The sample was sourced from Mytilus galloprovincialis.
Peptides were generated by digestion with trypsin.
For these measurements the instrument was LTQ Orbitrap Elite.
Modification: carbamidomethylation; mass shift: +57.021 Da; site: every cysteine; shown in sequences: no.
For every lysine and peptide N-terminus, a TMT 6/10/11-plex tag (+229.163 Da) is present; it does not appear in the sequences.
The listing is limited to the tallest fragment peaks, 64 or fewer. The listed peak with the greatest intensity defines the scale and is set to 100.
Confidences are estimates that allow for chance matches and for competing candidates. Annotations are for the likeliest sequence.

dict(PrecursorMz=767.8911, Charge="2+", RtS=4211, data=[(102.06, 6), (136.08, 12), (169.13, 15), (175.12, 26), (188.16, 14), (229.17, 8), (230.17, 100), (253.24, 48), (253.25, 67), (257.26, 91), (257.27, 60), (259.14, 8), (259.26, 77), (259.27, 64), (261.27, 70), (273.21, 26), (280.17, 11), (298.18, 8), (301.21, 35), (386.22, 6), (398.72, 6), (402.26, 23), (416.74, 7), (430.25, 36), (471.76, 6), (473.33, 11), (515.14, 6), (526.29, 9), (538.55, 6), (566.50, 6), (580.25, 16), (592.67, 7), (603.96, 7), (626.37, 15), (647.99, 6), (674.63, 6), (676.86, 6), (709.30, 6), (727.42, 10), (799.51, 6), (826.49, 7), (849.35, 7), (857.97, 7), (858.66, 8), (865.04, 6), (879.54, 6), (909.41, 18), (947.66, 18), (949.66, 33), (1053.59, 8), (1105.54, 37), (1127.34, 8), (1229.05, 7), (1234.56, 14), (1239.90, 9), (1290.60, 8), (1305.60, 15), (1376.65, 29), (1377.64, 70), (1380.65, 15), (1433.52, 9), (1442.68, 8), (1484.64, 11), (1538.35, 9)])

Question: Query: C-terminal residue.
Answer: Residue: arginine (R).

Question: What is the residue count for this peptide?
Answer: 12 residues long.

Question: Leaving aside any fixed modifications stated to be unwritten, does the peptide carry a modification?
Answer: None.

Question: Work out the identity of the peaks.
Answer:
102.06: imm(E)
175.12: y1
230.17: whole tag
259.14: y2-NH3
273.21: a1
280.17: internal PVT-H2O
298.18: internal PVT
301.21: b1
402.26: a2
430.25: b2
526.29: internal PVTVE
580.25: y5
626.37: b4
709.30: y6
727.42: b5
826.49: b6
909.41: y8
1105.54: y10

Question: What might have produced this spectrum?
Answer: AEPVTVECGSTR [99%]

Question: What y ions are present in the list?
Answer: y1, y5, y6, y8 and y10.

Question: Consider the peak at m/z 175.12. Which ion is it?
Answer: Ion: y1. m/z: 175.12. Corresponds to the last residue (R), charge 1+.

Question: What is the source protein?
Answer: ZP domain-containing protein (MGAL_10B063620, A0A8B6BRI8), residues 48 to 59.

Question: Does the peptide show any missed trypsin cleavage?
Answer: No missed sites.